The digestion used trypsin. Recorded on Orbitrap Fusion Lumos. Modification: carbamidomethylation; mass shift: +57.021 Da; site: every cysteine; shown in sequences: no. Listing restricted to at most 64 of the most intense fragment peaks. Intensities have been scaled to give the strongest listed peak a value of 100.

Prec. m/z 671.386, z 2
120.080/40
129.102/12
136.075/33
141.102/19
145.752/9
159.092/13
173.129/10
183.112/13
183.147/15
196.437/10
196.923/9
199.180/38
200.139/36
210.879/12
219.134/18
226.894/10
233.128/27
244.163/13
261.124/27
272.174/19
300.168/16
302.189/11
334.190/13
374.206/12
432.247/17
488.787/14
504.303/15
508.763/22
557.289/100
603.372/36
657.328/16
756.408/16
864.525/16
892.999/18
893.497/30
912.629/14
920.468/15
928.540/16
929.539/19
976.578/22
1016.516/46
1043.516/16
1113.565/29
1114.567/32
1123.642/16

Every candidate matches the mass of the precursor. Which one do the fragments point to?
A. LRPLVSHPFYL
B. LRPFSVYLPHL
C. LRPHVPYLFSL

The answer is C.

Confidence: confident, 99%
Interpreted peaks: F immonium (120.08); b5+ (603.37); Y immonium (136.08); b8+ (976.58); y2+ (219.13); b7++ (432.25); b9+ (1123.64); b4+ (504.30); b8++ (488.79); int(PYL) (374.21); b5++ (302.19)